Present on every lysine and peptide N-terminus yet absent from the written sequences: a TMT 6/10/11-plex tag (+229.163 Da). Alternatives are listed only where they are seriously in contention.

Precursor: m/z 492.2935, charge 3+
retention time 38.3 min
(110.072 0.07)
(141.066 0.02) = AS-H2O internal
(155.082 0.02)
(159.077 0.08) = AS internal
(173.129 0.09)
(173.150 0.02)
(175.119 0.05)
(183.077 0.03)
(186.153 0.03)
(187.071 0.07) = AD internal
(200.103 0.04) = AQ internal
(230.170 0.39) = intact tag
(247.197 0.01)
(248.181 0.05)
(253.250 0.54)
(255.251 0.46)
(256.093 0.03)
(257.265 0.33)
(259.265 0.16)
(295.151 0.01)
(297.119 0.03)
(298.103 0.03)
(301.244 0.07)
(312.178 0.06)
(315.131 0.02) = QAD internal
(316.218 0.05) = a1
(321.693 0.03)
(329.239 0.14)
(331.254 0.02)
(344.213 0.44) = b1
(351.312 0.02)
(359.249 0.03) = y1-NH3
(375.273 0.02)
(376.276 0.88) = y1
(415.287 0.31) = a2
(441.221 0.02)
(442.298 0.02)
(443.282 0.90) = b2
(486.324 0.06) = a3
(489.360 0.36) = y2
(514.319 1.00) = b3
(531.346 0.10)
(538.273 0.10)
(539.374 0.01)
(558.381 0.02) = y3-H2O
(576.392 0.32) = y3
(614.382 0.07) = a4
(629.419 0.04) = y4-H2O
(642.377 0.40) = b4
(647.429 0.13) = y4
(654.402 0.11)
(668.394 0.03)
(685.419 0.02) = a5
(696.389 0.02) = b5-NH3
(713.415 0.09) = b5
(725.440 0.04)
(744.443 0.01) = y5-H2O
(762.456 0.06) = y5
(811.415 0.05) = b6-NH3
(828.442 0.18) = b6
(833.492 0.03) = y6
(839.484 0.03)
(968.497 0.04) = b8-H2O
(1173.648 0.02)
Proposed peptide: NVAQADASIK (99%)
Modifications: only the fixed ones | Calculated mass: 1473.8557 Da | Error: +2.0 ppm | Explained intensity: 68% | Protein: D-3-phosphoglycerate dehydrogenase (KIW84_065891, A0A9D4WGM7)

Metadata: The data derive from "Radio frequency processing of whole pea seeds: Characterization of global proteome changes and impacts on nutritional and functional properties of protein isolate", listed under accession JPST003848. The sample under study is from Lathyrus oleraceus subsp. oleraceus. Recorded for this sample: material: seed protein isolate. Proteins were cut into peptides with trypsin. Spectrometer: Q Exactive.